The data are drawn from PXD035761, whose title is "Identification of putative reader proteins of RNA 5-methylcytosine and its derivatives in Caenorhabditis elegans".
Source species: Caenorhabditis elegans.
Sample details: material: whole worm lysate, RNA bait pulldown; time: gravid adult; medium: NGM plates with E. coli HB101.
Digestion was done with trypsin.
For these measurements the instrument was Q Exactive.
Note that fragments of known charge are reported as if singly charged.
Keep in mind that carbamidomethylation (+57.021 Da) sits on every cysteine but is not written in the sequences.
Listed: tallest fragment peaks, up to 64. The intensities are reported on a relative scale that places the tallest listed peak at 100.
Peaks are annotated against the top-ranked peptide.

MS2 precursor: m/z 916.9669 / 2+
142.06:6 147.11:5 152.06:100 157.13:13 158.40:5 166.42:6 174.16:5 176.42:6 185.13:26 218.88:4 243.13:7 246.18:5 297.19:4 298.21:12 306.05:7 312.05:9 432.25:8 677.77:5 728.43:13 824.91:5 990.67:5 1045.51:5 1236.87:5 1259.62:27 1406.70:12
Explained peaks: 147.11 is y1, 246.18 is y2, 432.25 is y4, 728.43 is y7, 1259.62 is y12, 1406.70 is y13, 824.91 is y15^2, 185.13 is b2, 298.21 is b3, 157.13 is a2, 243.13 is int LE, 297.19 is int PAK
Candidate peptides:
1) ALLEFGTDEEPAKGEVK (confidence 0.99)
Theoretical neutral mass: 1831.9204 Da | Precursor mass error: -0.6 ppm | Share of listed intensity explained: 45% | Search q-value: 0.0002 | Protein: Thioredoxin domain-containing protein (txdc-12.2, Q9N5S7) | Location: 152-168 | Taxon: Caenorhabditis elegans | Measured neutral mass: 1831.919 Da | Residues the ladder does not order: A1-L2, G6-E10, P11-K13, G14-E15